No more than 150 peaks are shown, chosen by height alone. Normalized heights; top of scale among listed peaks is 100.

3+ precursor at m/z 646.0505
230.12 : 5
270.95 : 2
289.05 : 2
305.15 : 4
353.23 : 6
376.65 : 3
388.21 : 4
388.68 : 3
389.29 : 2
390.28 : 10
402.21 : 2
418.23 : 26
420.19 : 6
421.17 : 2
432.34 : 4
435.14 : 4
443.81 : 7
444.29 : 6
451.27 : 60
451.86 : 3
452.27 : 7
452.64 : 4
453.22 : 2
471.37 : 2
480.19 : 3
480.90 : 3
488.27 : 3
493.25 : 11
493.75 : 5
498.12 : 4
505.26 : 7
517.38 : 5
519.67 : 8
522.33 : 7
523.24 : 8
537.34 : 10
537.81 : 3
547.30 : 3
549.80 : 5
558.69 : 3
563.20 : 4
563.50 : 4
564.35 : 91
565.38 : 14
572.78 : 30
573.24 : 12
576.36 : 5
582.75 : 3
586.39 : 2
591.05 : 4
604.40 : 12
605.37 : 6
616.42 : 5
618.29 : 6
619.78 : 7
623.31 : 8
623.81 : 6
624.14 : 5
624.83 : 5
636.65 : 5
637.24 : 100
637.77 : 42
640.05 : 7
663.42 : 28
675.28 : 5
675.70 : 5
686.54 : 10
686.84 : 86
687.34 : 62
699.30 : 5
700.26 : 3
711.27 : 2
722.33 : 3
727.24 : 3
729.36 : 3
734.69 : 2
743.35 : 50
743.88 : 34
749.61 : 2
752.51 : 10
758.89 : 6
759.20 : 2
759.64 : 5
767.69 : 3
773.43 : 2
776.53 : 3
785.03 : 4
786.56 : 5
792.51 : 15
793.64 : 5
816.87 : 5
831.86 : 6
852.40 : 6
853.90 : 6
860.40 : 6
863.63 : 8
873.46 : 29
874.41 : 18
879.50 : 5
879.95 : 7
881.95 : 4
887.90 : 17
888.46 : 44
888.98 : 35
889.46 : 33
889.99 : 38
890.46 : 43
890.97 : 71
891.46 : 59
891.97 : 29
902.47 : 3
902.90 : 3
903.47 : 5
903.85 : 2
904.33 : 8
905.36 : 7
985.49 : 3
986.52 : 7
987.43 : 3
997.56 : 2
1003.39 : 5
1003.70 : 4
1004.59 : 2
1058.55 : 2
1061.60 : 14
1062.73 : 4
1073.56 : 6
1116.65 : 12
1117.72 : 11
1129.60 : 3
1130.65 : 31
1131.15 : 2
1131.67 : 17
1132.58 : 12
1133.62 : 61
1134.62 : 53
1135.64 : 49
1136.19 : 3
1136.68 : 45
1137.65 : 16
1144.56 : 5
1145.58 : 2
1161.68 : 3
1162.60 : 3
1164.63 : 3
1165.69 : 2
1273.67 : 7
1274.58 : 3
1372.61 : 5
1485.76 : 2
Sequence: (+304.21)-DREAPSLAEVLK(+304.21)
Confidence: almost certain
Modifications: a TMTpro tag on the N-terminus and a TMTpro tag on K12
Elemental formula: C73[13C]14H148N18[15N]4O26
Mass error: +0.5 ppm
Explained intensity: 31%
Bond coverage: 9 of 11
Observed mass: 1935.130 Da
Stretches of unproven order: E3-A4, S6-L7
Peak assignments: y1 at 451.27, y2 at 564.35, y3 at 663.42, y4 at 792.51, y5 at 863.63, b1 at 420.19, b2 at 576.36, b4 at 776.53, b5 at 873.46, b7 at 1073.56, b7^2 at 537.34, b8 at 1144.56, b8^2 at 572.78, b9 at 1273.67, b9^2 at 637.24, b10 at 1372.61, b10^2 at 686.84, b11 at 1485.76, b11^2 at 743.35, b1 M+1 at 421.17, y2 M+1 at 565.38, y4 M+1 at 793.64, b5 M+1 at 874.41, b8 M+1 at 1145.58, b9 M+1 at 1274.58

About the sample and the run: organism=Streptomyces formicae. Sample conditions: material: whole-cell biomass; medium: SFM agar; time: 5 days growth. The peptides come from proteins digested with trypsin. Recorded with CID fragmentation (instrument: Orbitrap Eclipse). MS2 resolution: low (0.5 m/z tolerance).